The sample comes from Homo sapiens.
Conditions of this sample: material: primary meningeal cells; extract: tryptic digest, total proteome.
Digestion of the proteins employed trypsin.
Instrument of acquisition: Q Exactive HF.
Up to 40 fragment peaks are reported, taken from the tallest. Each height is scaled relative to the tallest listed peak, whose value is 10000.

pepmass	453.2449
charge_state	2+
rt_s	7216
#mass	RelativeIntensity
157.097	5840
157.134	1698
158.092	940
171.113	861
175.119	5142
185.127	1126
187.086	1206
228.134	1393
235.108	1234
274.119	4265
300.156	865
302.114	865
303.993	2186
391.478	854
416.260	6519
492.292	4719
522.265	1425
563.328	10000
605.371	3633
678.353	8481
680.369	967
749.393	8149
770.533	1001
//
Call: VQDFLQR, very likely, 95%
Mods: none
Chemical formula: C40H64N12O12
Theoretical neutral mass: 904.4767 Da
Precursor error: -1.6 ppm
Share of listed intensity explained: 44%
Cleavages seen: 4 of 6
Neutral mass: 904.475 Da
Peak assignments: 563.33 is y4+; 678.35 is y5+; 416.26 is y3+; 175.12 is y1+; 228.13 is b2+; 158.09 is y1-NH3+